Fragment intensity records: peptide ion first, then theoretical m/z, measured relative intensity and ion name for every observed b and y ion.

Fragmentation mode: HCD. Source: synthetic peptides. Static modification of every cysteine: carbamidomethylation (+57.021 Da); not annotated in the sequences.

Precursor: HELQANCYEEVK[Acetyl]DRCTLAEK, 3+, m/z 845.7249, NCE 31
147.11 34 y1
267.11 100 b2
276.16 24 y2
347.19 27 y3
380.19 23 b3
427.18 5 b7++
439.23 7 y7++
508.25 20 b4
579.29 14 b5
631.33 5 y10++
693.33 7 b6
760.37 4 y12++
841.91 5 y13++
853.36 17 b7
877.46 7 y7
978.94 14 y15++
987.93 5 b15++
992.48 7 y8
1014.46 31 y16++
1016.43 11 b8
1038.45 6 b16++
1078.49 17 y17++
1094.99 13 b17++
1130.51 20 b18++
1135.03 55 y18++
1162.59 21 y9
1195.03 11 b19++
1199.55 28 y19++
1261.66 5 y10
1390.70 7 y11

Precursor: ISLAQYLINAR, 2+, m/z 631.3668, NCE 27
201.12 39 b2
314.21 21 b3
385.24 24 b4
439.25 15 y7++
473.28 35 y4
474.77 12 y8++
513.30 12 b5
531.31 16 y9++
574.82 16 y10++
586.37 51 y5
676.37 8 b6
749.43 84 y6
877.49 96 y7
948.53 100 y8
1061.61 31 y9
1148.64 29 y10

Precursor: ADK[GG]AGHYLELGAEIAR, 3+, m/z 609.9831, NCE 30
175.12 8 y1
187.07 7 b2
246.16 4 y2
347.67 5 b6++
359.24 12 y3
365.22 4 y7++
429.21 18 b3
485.74 10 b8++
488.28 16 y4
500.25 4 b4
550.26 21 b9++
559.32 17 y5
606.80 6 b10++
616.34 100 y6
635.31 4 b11++
636.34 8 y11++
664.85 6 y12++
670.83 2 b12++
694.33 12 b6
700.37 14 y13++
729.43 42 y7
735.35 2 b13++
821.44 13 y14++
858.47 38 y8
878.95 4 y15++
970.47 6 b8
971.55 13 y9
1099.52 14 b9
1134.62 7 y10
1212.60 1 b10

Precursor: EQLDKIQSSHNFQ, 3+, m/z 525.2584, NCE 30
147.08 100 y1
258.11 14 b2
294.14 20 y2
408.19 5 y3
424.19 2 y7++
471.75 3 b8++
515.26 8 b9++
544.78 18 y9++
583.79 2 b10++
602.29 46 y10++
658.83 54 y11++
719.31 24 y6
847.37 12 y7
960.45 8 y8

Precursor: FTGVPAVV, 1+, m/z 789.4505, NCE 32
217.15 33 y2
249.12 19 b2
288.19 5 y3
306.14 18 b3
385.24 100 y4
405.21 10 b4
573.30 11 b6
672.37 3 b7

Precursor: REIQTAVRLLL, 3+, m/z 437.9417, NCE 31
132.10 65 y1
245.19 8 y2
286.15 41 b2
399.24 73 b3
477.78 51 b8++
514.37 30 y4
527.29 37 b4
534.32 13 b9++
590.86 26 b10++
613.44 100 y5
628.34 20 b5
684.48 50 y6
785.52 48 y7